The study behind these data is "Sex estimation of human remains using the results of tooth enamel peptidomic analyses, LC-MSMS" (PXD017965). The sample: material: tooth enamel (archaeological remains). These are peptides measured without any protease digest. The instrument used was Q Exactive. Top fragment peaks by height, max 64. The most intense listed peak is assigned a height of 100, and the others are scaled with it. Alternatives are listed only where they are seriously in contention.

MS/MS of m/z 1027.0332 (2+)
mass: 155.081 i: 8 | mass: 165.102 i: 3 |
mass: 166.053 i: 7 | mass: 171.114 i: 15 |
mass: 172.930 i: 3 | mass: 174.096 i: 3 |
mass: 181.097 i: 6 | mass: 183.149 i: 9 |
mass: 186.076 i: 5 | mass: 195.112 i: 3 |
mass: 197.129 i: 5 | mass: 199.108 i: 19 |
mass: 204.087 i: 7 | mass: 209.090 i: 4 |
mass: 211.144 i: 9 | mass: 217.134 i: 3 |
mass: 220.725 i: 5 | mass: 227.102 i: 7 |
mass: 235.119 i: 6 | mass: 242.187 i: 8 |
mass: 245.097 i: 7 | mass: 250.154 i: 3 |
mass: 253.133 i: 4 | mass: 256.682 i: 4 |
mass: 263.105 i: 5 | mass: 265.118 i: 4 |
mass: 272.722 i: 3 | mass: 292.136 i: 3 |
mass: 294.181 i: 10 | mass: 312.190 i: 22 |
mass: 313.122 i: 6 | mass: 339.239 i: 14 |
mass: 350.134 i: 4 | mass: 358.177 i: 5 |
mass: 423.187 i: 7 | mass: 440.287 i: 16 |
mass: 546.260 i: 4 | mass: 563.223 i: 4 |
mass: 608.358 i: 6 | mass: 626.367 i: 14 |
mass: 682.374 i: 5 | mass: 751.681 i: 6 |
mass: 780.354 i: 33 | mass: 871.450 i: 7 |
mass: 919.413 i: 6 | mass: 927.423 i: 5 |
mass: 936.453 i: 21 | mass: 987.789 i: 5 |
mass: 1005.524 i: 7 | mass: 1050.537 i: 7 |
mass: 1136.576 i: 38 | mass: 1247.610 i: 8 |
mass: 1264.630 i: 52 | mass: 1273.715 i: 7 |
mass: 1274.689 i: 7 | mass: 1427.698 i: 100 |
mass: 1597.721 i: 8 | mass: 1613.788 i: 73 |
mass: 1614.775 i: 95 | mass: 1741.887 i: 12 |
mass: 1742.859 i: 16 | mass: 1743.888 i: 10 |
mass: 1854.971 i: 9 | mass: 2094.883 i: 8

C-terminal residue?
G, glycine.

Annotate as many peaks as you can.
y4 = 423.19; y7 +PPY = 780.35; y8 +R = 936.45; y10 +SI = 1136.58; y11 +Q = 1264.63; y12 +Y = 1427.70; y13 +W = 1613.79; y14 +K = 1741.89; y14^2 = 871.45; y15 +L = 1854.97; b2 +TP = 199.11; b3 +L = 312.19; b4 +K = 440.29; b5 +W = 626.37; b10 = 1273.72; y8-17 = 919.41; y11-17 = 1247.61; b2-18 = 181.10; b3-18 = 294.18; b5-18 = 608.36; a2 = 171.11; PL-28 internal = 183.15; PP internal = 195.11; PL internal = 211.14; LK internal = 242.19; PLK internal = 339.24; PPY internal = 358.18

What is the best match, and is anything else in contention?
* TPLKWYQSIRPPYPSYG, probability 0.99

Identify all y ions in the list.
y4, y7, y8, y10, y11, y12, y13, y14 and y15.

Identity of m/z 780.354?
m/z 780.354: y7, the last 7 residues (PPYPSYG), charge 1+.

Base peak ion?
The signal at m/z 1427.698 corresponds to y12, namely the last 12 residues (YQSIRPPYPSYG), charge 1+.